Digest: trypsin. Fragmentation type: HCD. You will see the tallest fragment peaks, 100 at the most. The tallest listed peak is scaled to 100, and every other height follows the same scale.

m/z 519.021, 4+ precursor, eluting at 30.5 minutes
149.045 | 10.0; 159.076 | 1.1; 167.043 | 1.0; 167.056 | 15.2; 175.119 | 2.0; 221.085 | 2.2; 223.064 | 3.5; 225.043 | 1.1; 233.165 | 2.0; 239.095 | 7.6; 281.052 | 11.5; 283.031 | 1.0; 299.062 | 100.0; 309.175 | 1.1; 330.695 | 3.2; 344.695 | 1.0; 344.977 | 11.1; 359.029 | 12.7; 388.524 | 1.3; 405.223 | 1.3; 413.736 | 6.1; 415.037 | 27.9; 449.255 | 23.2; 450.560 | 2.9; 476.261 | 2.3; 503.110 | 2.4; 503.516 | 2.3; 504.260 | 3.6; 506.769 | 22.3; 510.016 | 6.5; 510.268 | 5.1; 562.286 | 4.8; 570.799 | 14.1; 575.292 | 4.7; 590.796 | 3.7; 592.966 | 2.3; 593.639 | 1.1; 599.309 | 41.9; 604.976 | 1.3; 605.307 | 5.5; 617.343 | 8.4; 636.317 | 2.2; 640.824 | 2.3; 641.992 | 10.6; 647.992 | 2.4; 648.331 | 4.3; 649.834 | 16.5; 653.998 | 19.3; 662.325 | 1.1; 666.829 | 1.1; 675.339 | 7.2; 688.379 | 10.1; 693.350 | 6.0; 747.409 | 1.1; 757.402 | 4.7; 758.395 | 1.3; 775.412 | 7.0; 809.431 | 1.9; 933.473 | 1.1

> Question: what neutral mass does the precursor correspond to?
2072.055 Da. Working: subtract the proton mass 1.00728 from the m/z, then multiply by 4.

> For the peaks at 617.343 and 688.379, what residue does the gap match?
The spacing comes out at 71.036. That corresponds to alanine (A), residue mass 71.037.

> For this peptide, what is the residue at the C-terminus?
R (arginine).

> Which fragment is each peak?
{"y11++": 599.309, "y8++": 449.255, "y9++": 506.769, "y18+++": 653.998, "y12++": 649.834, "y10++": 570.799, "b6": 688.379, "b5": 617.343, "b7": 775.412, "y7++": 413.736, "y13++": 693.350, "y10-NH3++": 562.286, "b7-H2O": 757.402, "y11-NH3++": 590.796, "internal-FRAE": 504.260, "y12-H2O++": 640.824, "a2": 233.165, "y1": 175.119, "y7-NH3++": 405.223, "y17+++": 604.976, "b5++": 309.175, "b9": 933.473, "internal-AS": 159.076, "b6++": 344.695}

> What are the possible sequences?
* IFRAEASTGQDAPRQAQAR (0.99)